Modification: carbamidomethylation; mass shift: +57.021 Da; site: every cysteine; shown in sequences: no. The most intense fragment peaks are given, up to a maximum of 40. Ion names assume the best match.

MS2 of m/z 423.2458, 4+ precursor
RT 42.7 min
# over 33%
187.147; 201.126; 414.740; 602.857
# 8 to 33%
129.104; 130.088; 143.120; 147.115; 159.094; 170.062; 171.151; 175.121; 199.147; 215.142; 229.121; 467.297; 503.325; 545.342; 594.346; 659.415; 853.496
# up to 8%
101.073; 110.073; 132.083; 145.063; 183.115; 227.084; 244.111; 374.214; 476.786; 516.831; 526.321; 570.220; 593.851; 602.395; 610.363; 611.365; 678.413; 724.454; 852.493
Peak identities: none made
Peptide call: not identified
Observed mass: 1688.954 Da

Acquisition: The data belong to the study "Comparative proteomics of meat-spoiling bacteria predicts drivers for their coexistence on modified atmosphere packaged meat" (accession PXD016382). Conditions of this sample: material: bacterial cells; medium: meat simulation medium; time: exponential growth phase. Enzyme used for proteolysis: trypsin. Which instrument and fragmentation? Q Exactive HF-X and HCD.